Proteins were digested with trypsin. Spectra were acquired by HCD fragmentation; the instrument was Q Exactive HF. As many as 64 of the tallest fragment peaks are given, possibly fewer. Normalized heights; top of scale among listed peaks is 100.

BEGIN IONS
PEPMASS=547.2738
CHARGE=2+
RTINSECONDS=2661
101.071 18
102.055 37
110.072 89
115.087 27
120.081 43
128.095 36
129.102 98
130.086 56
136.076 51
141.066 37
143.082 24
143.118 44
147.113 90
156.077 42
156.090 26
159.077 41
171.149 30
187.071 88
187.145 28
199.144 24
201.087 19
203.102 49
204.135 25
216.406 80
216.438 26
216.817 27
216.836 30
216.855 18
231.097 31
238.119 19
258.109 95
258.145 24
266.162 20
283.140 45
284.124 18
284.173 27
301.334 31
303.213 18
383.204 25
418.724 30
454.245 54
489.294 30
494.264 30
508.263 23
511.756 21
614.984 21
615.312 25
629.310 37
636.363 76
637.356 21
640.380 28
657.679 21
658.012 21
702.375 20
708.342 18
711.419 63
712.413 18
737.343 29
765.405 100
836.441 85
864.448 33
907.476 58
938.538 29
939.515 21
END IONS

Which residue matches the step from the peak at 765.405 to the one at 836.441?
Gap 71.036: alanine (A), residue mass 71.037.

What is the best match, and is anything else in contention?
ADAAEFWRK (99%)

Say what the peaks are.
y1+ 147.113
y2+ 303.213
y3+ 489.294
y4+ 636.363
y5+ 765.405
y5++ 383.204
y6+ 836.441
y6++ 418.724
y7+ 907.476
y7++ 454.245
y8++ 511.756
b2+ 187.071
b3+ 258.109
y1-H2O+ 129.102
y1-NH3+ 130.086
a2+ 159.077
Imm-E 102.055
Imm-F 120.081

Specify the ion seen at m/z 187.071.
Assignment for m/z 187.071: b2+, i.e. the first 2 residues (AD), charge 1+.

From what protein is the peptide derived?
E3 ubiquitin-protein ligase CBL-B (Cblb, Q3TTA7), residues 176 to 184 (other genes whose proteins hold it: 1).

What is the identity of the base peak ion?
Peak m/z 765.405 -> y5+: the last 5 residues (EFWRK), charge 1+.